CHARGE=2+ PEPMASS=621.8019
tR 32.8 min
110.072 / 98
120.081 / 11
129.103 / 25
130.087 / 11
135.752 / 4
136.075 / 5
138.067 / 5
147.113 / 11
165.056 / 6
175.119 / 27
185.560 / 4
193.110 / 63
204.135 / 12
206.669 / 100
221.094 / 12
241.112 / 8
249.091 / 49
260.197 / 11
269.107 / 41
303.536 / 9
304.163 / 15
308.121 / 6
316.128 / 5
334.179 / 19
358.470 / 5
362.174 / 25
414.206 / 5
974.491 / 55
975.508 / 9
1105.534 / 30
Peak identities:
m/z 175.119: y1
m/z 304.163: y2
m/z 974.491: y7
m/z 1105.534: y8
m/z 269.107: b2
m/z 241.112: a2
m/z 110.072: immonium H
Candidates: {"HMWEIIEER": "99%"}
PTMs: none; Chemical formula: C55H83N15O16S; Calculated mass: 1241.5863 Da; Precursor error: +2.4 ppm; Explained intensity: 40%; Bond coverage: 4 of 8

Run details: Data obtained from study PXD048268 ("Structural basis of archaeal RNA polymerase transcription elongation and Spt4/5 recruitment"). The sample derives from Pyrococcus furiosus. Conditions of this sample: material: His-tag affinity eluate from cell lysate; genotype: His-tagged rpoD (RNA polymerase subunit D); treatment: pulldown bait: His-tagged RNA polymerase; time: 12 hours growth; medium: half-strength SME with yeast extract, peptone, pyruvate; setting: 95 °C, anaerobic. Protease for the digest: trypsin. Acquired on Q Exactive HF.